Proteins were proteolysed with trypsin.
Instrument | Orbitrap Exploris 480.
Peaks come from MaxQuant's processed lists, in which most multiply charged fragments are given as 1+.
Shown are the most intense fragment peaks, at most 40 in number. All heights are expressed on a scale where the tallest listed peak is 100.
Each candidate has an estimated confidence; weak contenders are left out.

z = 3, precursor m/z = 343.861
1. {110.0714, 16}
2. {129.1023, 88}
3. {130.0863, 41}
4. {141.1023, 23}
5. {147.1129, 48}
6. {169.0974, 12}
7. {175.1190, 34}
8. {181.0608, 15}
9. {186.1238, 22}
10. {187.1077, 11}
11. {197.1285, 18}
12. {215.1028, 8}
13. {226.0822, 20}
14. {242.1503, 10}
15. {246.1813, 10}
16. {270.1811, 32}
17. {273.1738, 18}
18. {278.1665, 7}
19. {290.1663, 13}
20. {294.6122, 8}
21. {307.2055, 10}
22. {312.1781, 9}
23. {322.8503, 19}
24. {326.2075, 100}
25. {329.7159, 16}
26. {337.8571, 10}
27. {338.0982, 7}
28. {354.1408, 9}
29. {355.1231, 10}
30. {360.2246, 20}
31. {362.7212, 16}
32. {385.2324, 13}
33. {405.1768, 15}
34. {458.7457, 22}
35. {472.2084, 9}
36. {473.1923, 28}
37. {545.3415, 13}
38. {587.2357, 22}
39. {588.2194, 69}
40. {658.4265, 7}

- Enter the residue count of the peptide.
  A total of 8 residues.

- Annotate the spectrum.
  m/z 147.1129: y1 +K
m/z 246.1813: y2 +V
m/z 360.2246: y3 +N
m/z 545.3415: y4 +K[+57.0215]
m/z 273.1738: y4²⁺
m/z 658.4265: y5 +L
m/z 329.7159: y5²⁺
m/z 129.1023: y1-H2O
m/z 130.0863: y1-NH3
m/z 385.2324: y6-H2O²⁺
m/z 226.0822: b2-NH3
m/z 354.1408: b3-H2O
m/z 355.1231: b3-NH3
m/z 337.8571: precursor-H2O³⁺

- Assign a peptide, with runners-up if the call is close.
  QNELK[+57.0215]NVK (90%)

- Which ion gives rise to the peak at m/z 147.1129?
  Ion: y1. m/z: 147.1129. Corresponds to the last residue (K), charge 1+.

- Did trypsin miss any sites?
  No.

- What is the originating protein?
  DNA repair protein RAD50 (RAD50, Q92878), residues 454 to 461.

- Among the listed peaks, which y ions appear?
  y1, y2, y3, y4 and y5.